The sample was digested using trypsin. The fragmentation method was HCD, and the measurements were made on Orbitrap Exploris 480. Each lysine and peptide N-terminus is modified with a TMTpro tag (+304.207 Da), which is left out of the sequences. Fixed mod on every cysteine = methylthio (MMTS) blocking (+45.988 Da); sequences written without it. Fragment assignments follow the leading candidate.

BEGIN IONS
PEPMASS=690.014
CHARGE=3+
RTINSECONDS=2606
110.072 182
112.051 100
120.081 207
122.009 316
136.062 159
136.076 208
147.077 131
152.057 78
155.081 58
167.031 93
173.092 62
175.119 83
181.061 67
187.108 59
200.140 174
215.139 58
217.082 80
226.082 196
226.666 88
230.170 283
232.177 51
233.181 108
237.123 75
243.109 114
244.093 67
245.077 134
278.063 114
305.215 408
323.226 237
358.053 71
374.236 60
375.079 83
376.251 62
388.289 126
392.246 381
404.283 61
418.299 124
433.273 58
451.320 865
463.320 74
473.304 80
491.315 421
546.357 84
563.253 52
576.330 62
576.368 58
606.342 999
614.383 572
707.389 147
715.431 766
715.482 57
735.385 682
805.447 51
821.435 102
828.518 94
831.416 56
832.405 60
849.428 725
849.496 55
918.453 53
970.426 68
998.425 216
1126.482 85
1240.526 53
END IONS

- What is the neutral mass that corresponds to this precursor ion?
  Taking the proton mass 1.00728 off the m/z and then multiplying by 3 gives 2067.020 Da.

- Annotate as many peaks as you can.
  imm(Y) 136.076
internal-IT 215.139
internal-DE-CO 217.082
internal-EN-H2O 226.082
internal-QN 243.109
internal-EN 244.093
internal-DE 245.077
internal-CQ 278.063
cleaved tag 305.215
b1 392.246
y1 451.320
a2 463.320
b2-H2O 473.304
b2 491.315
b3 606.342
y2 614.383
a4 707.389
y3 715.431
b4 735.385
a5 821.435
y4 828.518
b5-H2O 831.416
b5-NH3 832.405
b5 849.428
a6 970.426
b6 998.425
b7 1126.482
b8 1240.526

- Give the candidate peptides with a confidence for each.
  SVDENCQNITYK
How sure: 0.99